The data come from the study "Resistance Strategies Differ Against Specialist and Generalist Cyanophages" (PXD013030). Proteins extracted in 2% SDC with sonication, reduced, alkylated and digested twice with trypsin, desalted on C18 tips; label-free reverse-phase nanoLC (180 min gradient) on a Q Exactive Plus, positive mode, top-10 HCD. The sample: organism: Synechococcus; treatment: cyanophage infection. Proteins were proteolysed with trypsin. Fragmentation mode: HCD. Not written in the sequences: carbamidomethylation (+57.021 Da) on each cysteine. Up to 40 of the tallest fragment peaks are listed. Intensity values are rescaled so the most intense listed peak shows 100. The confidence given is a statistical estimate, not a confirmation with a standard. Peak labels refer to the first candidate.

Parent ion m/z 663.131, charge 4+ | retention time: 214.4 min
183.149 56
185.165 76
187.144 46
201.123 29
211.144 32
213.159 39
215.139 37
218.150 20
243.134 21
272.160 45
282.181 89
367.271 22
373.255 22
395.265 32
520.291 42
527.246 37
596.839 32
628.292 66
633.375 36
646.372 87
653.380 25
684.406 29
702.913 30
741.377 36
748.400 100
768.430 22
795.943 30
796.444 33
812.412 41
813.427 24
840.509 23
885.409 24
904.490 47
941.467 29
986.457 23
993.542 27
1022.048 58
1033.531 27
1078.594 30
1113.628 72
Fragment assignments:
- y3+ +VVR, 373.255
- y4+ +M[Oxidation], 520.291
- y5+ +L, 633.375
- y6+ +D, 748.400
- y8+ +GV, 904.490
- y9+ +E, 1033.531
- y18++, 993.542
- y19++ +G, 1022.048
- y20++ +I, 1078.594
- b2+ +IV, 213.159
- b14++, 702.913
- y6-CH4SO+, 684.406
- a2+, 185.165
- internal-PAL, 282.181
- internal-PALI, 395.265
Peptide: IVPALIGASSLRPEVIEGVDLM[Oxidation]VVR, probable, 90%
Chemical formula: C118H205N31O35S
Observed mass: 2648.495 Da